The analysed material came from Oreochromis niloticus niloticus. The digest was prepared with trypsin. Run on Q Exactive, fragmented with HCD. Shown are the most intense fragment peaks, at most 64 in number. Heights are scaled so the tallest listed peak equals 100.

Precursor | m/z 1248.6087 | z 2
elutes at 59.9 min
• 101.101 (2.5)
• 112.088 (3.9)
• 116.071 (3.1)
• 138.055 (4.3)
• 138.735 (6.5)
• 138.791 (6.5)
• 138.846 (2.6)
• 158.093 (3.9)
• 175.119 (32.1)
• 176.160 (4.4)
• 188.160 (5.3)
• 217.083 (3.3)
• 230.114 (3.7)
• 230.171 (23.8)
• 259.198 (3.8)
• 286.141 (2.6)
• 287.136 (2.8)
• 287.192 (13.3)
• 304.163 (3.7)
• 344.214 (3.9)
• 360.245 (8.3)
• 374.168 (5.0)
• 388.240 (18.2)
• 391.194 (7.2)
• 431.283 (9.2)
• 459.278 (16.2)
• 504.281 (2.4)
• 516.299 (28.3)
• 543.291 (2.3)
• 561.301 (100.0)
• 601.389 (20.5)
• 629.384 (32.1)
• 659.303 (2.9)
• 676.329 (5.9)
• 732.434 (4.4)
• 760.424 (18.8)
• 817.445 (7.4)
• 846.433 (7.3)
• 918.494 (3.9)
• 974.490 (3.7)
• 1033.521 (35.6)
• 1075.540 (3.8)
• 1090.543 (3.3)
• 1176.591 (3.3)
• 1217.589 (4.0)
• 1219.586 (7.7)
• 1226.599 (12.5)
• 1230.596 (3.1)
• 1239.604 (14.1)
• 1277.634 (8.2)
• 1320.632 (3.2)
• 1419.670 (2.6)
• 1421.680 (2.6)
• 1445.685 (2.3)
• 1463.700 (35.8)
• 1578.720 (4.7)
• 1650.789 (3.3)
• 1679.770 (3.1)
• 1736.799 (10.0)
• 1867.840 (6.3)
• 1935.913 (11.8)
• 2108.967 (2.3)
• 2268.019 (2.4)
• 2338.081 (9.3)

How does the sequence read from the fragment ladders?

Converting the precursor at m/z 1248.6087 (2+) to neutral mass gives 2495.203 Da.

y series | from C-terminus | start H2O + H+ (19.018):
y1 175.119: +156.101 = R
y2 304.163: +129.044 = E
y3 391.194: +87.031 = S
y4 504.281: +113.087 = L/I
y5 561.301: +57.020 = G
y6 676.329: +115.028 = D
y8 846.433: +170.104 = possibly A + V, or G + L/I (order not shown)
y9 974.490: +128.057 = Q
y10 1075.540: +101.050 = T
y11 1176.591: +101.051 = T
y12 1277.634: +101.043 = T
y 1463.700: +186.066 = possibly W, or A + D, or E + G (order not shown)
y 1578.720: +115.020 = D
y 1679.770: +101.050 = T
y 1736.799: +57.029 = G
y 1867.840: +131.041 = M
y 2108.967: +241.127 = possibly L/I + Q (order not shown)
End of the y ladder to MH+: 387.24 = possibly A + S, or G + T, after taking off the terminal +229.16 (order not shown)

From the N-terminus, the b series, with one proton (1.007) as its origin:
b1 287.192: +286.185 = G with the terminal +229.16
b2 388.240: +101.048 = T
b3 459.278: +71.038 = A
b4 516.299: +57.021 = G
b5 629.384: +113.085 = L/I
b6 760.424: +131.040 = M
b7 817.445: +57.021 = G
b8 918.494: +101.049 = T
b9 1033.521: +115.027 = D
b10 1090.543: +57.022 = G
b11 1219.586: +129.043 = E
b12 1320.632: +101.046 = T
b13 1421.680: +101.048 = T
b15 1650.789: +229.109 = possibly Q + T (order not shown)
b 1935.913: +285.124 = possibly E + R (order not shown)

Together the steps give [TMT6plex]-GTAGLMGTDGETTTQ<170.104>DGLSER, with each open stretch written as its mass. Mass does not tell L from I, so L stands for either.

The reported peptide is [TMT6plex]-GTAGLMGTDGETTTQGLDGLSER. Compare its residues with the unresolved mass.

- GL: calculated 170.106, observed 170.104
The peptide's calculated mass is 2495.201 Da.

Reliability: secure, 99%
Peak assignments:
- 112.088: immonium R-NH3
- 158.093: y1-NH3
- 175.119: y1
- 217.083: internal TD
- 230.114: internal TQ
- 230.171: intact tag
- 259.198: a1
- 286.141: internal GLD
- 287.136: y2-NH3
- 287.192: b1
- 304.163: y2
- 360.245: a2
- 374.168: y3-NH3
- 388.240: b2
- 391.194: y3
- 431.283: a3
- 459.278: b3
- 504.281: y4
- 516.299: b4
- 543.291: y5-H2O
- 561.301: y5
- 601.389: a5
- 629.384: b5
- 659.303: y6-NH3
- 676.329: y6
- 732.434: a6
- 760.424: b6
- 817.445: b7
- 846.433: y8
- 918.494: b8
- 974.490: y9
- 1033.521: b9
- 1075.540: y10
- 1090.543: b10
- 1176.591: y11
- 1219.586: b11
- 1239.604: p-H2O 2+
- 1277.634: y12
- 1320.632: b12
- 1421.680: b13
- 1445.685: y14-H2O
- 1463.700: y14
- 1578.720: y15
- 1650.789: b15
- 1679.770: y16
- 1736.799: y17
- 1867.840: y18
- 1935.913: b18
- 2108.967: y21